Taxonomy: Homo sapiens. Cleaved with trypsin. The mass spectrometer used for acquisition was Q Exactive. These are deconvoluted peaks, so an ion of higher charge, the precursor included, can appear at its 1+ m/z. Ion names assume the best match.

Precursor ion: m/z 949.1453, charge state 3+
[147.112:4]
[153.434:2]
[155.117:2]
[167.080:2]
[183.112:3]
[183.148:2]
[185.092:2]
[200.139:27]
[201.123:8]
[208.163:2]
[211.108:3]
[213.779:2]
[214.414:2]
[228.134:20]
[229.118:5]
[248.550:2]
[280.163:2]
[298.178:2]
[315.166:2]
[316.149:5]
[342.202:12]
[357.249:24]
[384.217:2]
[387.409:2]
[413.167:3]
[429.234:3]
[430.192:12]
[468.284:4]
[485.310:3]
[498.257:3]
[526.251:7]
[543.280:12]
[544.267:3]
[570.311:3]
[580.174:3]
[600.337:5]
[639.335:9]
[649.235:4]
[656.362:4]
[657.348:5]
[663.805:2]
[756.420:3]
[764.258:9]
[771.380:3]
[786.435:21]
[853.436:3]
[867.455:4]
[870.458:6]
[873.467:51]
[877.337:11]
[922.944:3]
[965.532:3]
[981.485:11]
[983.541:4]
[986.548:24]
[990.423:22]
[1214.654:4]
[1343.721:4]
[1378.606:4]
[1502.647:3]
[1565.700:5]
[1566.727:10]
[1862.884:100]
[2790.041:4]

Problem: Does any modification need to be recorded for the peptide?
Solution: Yes. On the peptide: cysteinylation on C13.

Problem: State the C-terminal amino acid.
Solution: That is lysine (K).

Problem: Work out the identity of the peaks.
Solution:
y1 147.112
PS-H2O internal 167.080
LS-H2O internal 183.112
PS internal 185.092
a2 200.139
LS internal 201.123
b2-NH3 211.108
b2 228.134
DL internal 229.118
PSL-H2O internal 280.163
PSL internal 298.178
b3 315.166
LSD internal 316.149
DLI internal 342.202
y3 357.249
b4-NH3 413.167
LSDL internal 429.234
b4 430.192
y4-NH3 468.284
y4 485.310
b5-NH3 526.251
b5 543.280
LC(cys)ED internal 580.174
y5 600.337
b6-NH3 639.335
PSLC(cys)E internal 649.235
b6 656.362
PSLC(cys)ED internal 764.258
b7 771.380
y7 786.435
b8-NH3 867.455
y8 873.467
y16-H2O^2 922.944
b9-H2O 965.532
y17^2 981.485
b9 983.541
y9 986.548
y11 1214.654
y12 1343.721
y13 1565.700
y16 1862.884

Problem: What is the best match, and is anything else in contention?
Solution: NLSDLIDLVPSLC(cys)EDLLSSVDQPLK
Confidence: probable, 90%

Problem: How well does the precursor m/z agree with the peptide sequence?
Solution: Calculated m/z: 949.1452; error: +0.1 ppm.

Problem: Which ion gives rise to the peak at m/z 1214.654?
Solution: Identity of m/z 1214.654: y11 - the last 11 residues (DLLSSVDQPLK), charge 1+.

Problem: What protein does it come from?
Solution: F-actin-capping protein subunit beta (CAPZB, P47756), residues 24 to 48.